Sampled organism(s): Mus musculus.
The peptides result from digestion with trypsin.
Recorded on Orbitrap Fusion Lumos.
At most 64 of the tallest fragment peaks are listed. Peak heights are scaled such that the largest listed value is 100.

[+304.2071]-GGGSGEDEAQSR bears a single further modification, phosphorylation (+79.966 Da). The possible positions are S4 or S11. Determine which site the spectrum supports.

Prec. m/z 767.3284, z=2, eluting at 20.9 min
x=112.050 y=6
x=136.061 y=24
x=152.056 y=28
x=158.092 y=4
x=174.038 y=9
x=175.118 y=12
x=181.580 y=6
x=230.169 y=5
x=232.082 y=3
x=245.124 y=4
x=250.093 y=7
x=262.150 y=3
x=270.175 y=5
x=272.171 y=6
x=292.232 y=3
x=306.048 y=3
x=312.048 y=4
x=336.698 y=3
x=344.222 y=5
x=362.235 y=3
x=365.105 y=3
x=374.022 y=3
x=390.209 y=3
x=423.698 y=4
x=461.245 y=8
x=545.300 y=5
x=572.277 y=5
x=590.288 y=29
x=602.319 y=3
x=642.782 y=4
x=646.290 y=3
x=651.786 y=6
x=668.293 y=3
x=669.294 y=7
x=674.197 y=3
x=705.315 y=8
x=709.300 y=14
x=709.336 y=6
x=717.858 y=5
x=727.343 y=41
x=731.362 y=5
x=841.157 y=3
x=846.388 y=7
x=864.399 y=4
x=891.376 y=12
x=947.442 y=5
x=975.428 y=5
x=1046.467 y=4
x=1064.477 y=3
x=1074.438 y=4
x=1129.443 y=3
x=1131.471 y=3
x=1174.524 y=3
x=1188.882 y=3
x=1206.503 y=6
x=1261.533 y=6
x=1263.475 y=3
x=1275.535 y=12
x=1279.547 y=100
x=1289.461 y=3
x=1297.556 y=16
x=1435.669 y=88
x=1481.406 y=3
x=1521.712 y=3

Assigned site S4: [+304.2071]-GGGS[+79.9663]GEDEAQSR. S4, not S11, is consistent with y5 at 590.288, y6 at 705.315 and y8 at 891.376.

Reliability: 0.99
Fragment ions: 590.288 -> y5, 891.376 -> y8, 175.118 -> y1, 705.315 -> y6, 461.245 -> y4, 846.388 -> b7-H3PO4, 975.428 -> b8-H3PO4, 572.277 -> y5-H2O, 731.362 -> b6-H3PO4, 545.300 -> b4-H3PO4, 1074.438 -> y11-H3PO4, 245.124 -> y2-NH3, 1046.467 -> b9-H3PO4, 158.092 -> y1-NH3, 362.235 -> b1, 602.319 -> b5-H3PO4, 390.209 -> y3, 1174.524 -> b10-H3PO4, 262.150 -> y2